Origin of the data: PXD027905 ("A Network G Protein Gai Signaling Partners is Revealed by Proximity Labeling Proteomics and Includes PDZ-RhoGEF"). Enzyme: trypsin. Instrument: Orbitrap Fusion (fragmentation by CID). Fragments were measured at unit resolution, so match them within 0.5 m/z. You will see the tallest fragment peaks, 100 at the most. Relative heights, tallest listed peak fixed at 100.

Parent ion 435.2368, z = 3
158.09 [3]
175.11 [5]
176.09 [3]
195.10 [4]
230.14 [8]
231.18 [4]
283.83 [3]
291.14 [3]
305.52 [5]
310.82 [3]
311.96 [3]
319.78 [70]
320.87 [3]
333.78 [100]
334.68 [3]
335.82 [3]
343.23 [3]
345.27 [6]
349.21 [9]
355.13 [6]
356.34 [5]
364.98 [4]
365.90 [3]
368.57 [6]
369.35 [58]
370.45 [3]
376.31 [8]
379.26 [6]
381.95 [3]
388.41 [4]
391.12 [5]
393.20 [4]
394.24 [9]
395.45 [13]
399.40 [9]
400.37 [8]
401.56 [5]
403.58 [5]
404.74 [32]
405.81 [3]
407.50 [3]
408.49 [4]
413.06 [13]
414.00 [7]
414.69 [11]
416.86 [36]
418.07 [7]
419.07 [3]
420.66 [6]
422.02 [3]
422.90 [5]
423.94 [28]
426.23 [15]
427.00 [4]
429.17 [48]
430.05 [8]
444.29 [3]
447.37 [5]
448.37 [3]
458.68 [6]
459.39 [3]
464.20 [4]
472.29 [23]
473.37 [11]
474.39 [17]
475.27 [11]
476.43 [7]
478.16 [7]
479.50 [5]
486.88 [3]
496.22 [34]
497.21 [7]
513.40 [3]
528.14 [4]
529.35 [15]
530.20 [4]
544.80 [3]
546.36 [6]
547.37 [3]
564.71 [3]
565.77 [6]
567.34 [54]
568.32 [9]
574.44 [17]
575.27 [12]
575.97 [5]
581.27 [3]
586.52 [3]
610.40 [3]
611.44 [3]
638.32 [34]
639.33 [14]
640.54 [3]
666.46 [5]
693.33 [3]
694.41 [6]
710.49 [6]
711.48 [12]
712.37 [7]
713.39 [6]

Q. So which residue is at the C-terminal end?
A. The residue is arginine (R).

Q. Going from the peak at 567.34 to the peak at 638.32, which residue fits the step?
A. For a gap of 70.98, the match is alanine (A), with residue mass 71.04.

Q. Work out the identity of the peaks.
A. y3 at 349.21, y4 at 496.22, y5 at 567.34, y6 at 638.32, y6²⁺ at 319.78, y8²⁺ at 416.86, b1 at 343.23, b2 at 472.29, b3 at 529.35, b4 at 666.46, b4²⁺ at 333.78, b5²⁺ at 369.35, b6²⁺ at 404.74, a2 at 444.29, parent-H2O³⁺ at 429.17, y4+i at 497.21, b3+i at 530.20, y5+i at 568.32, y6+i at 639.33

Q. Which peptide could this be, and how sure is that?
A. (+229.16)-LEGHAAFSSR
Chance of being right: 0.99

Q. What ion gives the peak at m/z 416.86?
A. Peak at m/z 416.86, assigned y8²⁺: the last 8 residues (GHAAFSSR), charge 2+.